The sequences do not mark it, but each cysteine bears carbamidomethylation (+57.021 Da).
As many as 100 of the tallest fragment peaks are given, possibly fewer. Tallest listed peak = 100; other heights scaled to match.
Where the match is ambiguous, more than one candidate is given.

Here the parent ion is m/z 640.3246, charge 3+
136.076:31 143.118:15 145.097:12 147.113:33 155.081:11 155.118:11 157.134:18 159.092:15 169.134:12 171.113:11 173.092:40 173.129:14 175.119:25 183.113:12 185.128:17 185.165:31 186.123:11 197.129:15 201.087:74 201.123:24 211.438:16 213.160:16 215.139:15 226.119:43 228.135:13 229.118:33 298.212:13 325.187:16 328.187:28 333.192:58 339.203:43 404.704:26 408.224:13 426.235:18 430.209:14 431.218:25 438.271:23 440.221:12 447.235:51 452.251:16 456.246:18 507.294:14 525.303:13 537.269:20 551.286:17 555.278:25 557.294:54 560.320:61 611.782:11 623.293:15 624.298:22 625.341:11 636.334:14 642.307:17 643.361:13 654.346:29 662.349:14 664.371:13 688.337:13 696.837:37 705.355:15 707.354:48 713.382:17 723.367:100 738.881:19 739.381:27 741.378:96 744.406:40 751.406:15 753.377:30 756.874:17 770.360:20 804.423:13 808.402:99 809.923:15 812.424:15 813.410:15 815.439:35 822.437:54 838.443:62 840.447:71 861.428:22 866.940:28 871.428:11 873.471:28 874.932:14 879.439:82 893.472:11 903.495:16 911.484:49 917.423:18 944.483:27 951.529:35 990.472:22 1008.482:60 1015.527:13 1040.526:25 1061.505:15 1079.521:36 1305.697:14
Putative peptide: VPQLSESVAEATM[Oxidation]LNWK
Conf.: more likely than not, 75%
Alternatives: PVQLSESVAEATM[Oxidation]LNWK (less likely, 25%)
Observed mass: 1917.952 Da
Annotated peaks for the first candidate: internal VA-CO = 143.118, internal AT-CO = 145.097, y1+ = 147.113, internal AT-H2O = 155.081, immonium W = 159.092, a2+ = 169.134, internal VA = 171.113, internal AT = 173.092, internal LS-CO = 173.129, internal LS-H2O = 183.113, b2+ = 197.129, internal AE = 201.087, internal LS = 201.123, internal PQ = 226.119, internal LN = 228.135, b3+ = 325.187, y2+ = 333.192, internal PQL = 339.203, y6++ = 404.704, y7-CH4SO++ = 408.224, internal PQLS = 426.235, y3-NH3+ = 430.209, y7-H2O++ = 431.218, b4+ = 438.271, y7++ = 440.221, y3+ = 447.235, b5-H2O+ = 507.294, b5+ = 525.303, internal PQLSE = 555.278, y4+ = 560.320, b6-H2O+ = 636.334, internal PQLSES = 642.307, y5-CH4SO+ = 643.361, b6+ = 654.346, y5+ = 707.354, a7+ = 713.382, b7-H2O+ = 723.367, b7+ = 741.378, y6-CH4SO+ = 744.406, y6+ = 808.402, y7-CH4SO+ = 815.439, b8-H2O+ = 822.437, b8+ = 840.447, y7-H2O+ = 861.428, y7+ = 879.439, b9-H2O+ = 893.472, b9+ = 911.484, y8-CH4SO+ = 944.483, y8-H2O+ = 990.472, y8+ = 1008.482, y9-CH4SO+ = 1015.527, b10+ = 1040.526, y9-H2O+ = 1061.505, y9+ = 1079.521
Likely interfering peptide: LDVLSNTTFLR, charge 2, m/z 639.86; its peaks: y1+ = 175.119, b2+ = 229.118, b3+ = 328.187, y6+ = 751.406, y7+ = 838.443, y8+ = 951.529

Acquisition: The biological material was derived from Cupriavidus necator H16. Proteins were proteolysed with trypsin. Precursors were fragmented using HCD; instrument: Q Exactive HF.